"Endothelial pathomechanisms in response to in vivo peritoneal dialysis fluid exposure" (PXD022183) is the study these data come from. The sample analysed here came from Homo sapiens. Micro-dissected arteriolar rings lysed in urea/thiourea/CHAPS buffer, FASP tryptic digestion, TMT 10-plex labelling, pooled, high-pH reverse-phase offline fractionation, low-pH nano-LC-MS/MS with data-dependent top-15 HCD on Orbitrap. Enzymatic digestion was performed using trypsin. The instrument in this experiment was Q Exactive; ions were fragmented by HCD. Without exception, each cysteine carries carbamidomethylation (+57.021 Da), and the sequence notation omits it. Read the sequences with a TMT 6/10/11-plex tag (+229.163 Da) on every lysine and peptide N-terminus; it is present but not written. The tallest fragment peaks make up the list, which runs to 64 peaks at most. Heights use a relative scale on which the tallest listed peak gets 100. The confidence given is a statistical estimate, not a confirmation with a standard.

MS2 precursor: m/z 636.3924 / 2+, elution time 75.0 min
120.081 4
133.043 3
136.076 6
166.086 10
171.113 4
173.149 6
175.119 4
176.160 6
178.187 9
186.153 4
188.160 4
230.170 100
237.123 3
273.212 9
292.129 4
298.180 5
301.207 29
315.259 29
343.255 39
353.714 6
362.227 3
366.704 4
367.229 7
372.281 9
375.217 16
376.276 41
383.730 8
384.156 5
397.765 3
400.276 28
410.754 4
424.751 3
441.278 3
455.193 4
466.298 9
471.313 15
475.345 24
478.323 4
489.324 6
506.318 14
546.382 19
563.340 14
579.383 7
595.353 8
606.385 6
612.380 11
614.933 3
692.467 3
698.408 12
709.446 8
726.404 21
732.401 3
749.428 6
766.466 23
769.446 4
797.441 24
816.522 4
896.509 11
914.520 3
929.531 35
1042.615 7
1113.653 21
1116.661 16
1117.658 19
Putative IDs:
1. IYGYAVK	almost certain, 99%
Modifications: only the fixed ones
Molecular formula: C56[13C]8H100N10[15N]2O14
Explained intensity: 57%
Cleavages seen: 6 of 6
From protein: Thiol S-methyltransferase TMT1A (TMT1A, Q9H8H3)
Cleavage: one end was not made by the enzyme
Order not fixed by the main ion series: none
Fragment ions: whole tag at 230.17, y1 at 376.28, b1 at 343.26, y6 at 929.53, a1 at 315.26, y2 at 475.35, b5 at 797.44, y5 at 766.47, b4 at 726.40, y3 at 546.38, b2 at 506.32, b3 at 563.34, a4 at 698.41, b6 at 896.51, y4 at 709.45, immonium Y at 136.08, YGY internal at 384.16, a2 at 478.32, YGYA internal at 455.19, a5 at 769.45, AV internal at 171.11, GYA internal at 292.13